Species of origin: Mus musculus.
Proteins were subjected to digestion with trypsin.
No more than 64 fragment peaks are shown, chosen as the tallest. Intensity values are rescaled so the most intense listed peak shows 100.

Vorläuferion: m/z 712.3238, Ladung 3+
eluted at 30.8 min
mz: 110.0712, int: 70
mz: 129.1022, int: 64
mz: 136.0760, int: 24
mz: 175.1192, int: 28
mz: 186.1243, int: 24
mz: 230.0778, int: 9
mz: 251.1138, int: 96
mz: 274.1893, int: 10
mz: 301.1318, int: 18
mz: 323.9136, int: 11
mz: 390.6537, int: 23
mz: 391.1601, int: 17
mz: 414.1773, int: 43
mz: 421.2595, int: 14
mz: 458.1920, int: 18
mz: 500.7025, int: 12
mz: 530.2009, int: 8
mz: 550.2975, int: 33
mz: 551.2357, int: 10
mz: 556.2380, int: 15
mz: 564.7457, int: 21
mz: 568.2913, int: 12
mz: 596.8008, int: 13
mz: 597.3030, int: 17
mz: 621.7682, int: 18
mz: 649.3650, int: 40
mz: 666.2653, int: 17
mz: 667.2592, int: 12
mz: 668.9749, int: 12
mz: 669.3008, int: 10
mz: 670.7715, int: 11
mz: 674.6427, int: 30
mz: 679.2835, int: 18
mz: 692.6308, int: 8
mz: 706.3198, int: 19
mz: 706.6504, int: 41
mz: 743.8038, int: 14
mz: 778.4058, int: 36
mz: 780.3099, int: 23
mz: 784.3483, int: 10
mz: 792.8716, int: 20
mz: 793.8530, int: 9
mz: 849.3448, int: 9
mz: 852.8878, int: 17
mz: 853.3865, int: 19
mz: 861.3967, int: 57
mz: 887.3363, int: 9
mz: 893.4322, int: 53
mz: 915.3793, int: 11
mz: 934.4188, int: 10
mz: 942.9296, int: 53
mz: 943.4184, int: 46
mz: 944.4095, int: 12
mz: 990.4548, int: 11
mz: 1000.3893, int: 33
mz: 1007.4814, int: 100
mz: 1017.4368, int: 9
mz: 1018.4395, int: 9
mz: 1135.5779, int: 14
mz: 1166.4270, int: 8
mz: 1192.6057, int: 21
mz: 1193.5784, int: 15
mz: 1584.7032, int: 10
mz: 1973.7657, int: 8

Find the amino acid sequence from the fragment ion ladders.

The precursor ion at m/z 712.3238 carries charge 3+, so its neutral mass is 2133.950 Da.

The y ions, taken from the C-terminus, build up from water plus a proton (19.018):
y1 175.1192: +156.1014 = R
y2 274.1893: +99.0701 = V
y3 421.2595: +147.0702 = F
y4 550.2975: +129.0380 = E
y5 649.3650: +99.0675 = V
y6 778.4058: +129.0408 = E
y7 893.4322: +115.0264 = D
y8 1007.4814: +114.0492 = N
y9 1135.5779: +128.0965 = K
y10 1192.6057: +57.0278 = G
Last y -> MH+ (whole peptide): 942.35 = residues not identified by this step

b ions read from the N-terminal end; the starting point is a proton (1.007):
b2 251.1138: +250.1065 = a gap that may be S + Y (this step gives no order)
b3 414.1773: +163.0635 = Y
b4 551.2357: +137.0584 = H
b5 666.2653: +115.0296 = D
b6 780.3099: +114.0446 = N
b8 1000.3893: +220.0794 = a gap that may be G + Y (this step gives no order)

Across the two ladders, b 780.3099 to the complement of y 1192.6057: 163.05 = Y

These steps get as far as {250.1065}YHDNYGKNDEVEFVR, leaving the gaps open.

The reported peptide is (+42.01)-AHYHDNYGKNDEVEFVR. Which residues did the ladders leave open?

(+42.01)-AH weighs 250.107, for the gap of 250.1065.
Whole peptide: calculated 2133.950 Da, measured 2133.950.

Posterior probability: 99%
Peak identities: 175.1192 y1 +R; 274.1893 y2 +V; 421.2595 y3 +F; 550.2975 y4 +E; 649.3650 y5 +V; 778.4058 y6 +E; 893.4322 y7 +D; 1007.4814 y8 +N; 1135.5779 y9 +K; 568.2913 y9 2+; 1192.6057 y10 +G; 596.8008 y10 2+; 792.8716 y13 2+ +DNY; 861.3967 y14 2+ +H; 942.9296 y15 2+ +Y; 674.6427 y16 3+ +H; 251.1138 b2 +(+42.01)-AH; 414.1773 b3 +Y; 551.2357 b4 +H; 666.2653 b5 +D; 780.3099 b6 +N; 390.6537 b6 2+; 1000.3893 b8 +YG; 500.7025 b8 2+; 564.7457 b9 2+ +K; 621.7682 b10 2+ +N; 679.2835 b11 2+ +D; 743.8038 b12 2+ +E; 990.4548 y8-NH3; 784.3483 y13-NH3 2+; 852.8878 y14-NH3 2+; 934.4188 y15-NH3 2+; 556.2380 b9-NH3 2+; 670.7715 b11-NH3 2+; 849.3448 b14-NH3 2+; 706.3198 prec-H2O 3+; 706.6504 prec-NH3 3+; 186.1243 internal GK; 230.0778 internal DN; 301.1318 internal HY; 458.1920 internal NDEV; 530.2009 internal YHDN; 110.0712 imm(H); 136.0760 imm(Y); 597.3030 y10 2+ isotope; 853.3865 y14-NH3 2+ isotope